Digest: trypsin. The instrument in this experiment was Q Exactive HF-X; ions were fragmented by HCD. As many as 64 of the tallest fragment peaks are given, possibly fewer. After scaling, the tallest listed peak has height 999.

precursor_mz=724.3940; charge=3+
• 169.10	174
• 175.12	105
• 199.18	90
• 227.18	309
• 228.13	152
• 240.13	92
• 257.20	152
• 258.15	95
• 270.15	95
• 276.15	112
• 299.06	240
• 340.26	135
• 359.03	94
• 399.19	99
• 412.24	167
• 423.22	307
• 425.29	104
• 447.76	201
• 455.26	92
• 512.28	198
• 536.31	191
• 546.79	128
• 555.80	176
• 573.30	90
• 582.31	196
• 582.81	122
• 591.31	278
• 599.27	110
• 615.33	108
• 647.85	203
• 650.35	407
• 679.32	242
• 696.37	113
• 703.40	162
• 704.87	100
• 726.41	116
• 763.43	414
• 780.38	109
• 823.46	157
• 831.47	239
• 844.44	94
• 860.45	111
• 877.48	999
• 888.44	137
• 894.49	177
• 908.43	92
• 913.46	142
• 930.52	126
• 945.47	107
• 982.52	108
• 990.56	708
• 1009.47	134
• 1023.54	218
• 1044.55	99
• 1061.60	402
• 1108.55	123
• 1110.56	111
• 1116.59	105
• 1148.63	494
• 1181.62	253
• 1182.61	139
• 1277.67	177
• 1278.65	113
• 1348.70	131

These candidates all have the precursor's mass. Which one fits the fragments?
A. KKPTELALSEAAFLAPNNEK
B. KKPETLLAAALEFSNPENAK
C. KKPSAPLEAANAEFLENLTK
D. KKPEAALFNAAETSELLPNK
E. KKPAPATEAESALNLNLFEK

KKPAPATEAESALNLNLFEK, candidate E.

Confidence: 0.99
Peaks accounted for: 276.15 is y(2) | 423.22 is y(3) | 536.31 is y(4) | 650.35 is y(5) | 763.43 is y(6) | 877.48 is y(7) | 990.56 is y(8) | 1061.60 is y(9) | 1148.63 is y(10) | 1277.67 is y(11) | 1348.70 is y(12) | 257.20 is b(2) | 425.29 is b(4) | 823.46 is b(8) | 412.24 is b(8)++ | 894.49 is b(9) | 447.76 is b(9)++ | 1023.54 is b(10) | 512.28 is b(10)++ | 1110.56 is b(11) | 555.80 is b(11)++ | 1181.62 is b(12) | 591.31 is b(12)++ | 647.85 is b(13)++ | 704.87 is b(14)++ | 258.15 is y(2)-H2O | 860.45 is y(7)-NH3 | 546.79 is b(11)-H2O++ | 582.31 is b(12)-H2O++ | 696.37 is b(14)-NH3++ | 169.10 is internal PA | 228.13 is internal LN | 240.13 is internal APA | 270.15 is internal PAT | 399.19 is internal PATE | 455.26 is internal LNLN | 599.27 is internal PATEAE
Likely also present: ILIVTQTPPYM[Oxidation]R (2+, m/z 724.40): 175.12 is y(1) | 227.18 is b(2) | 340.26 is b(3) | 679.32 is y(5) | 780.38 is y(6) | 908.43 is y(7) | 1108.55 is y(9)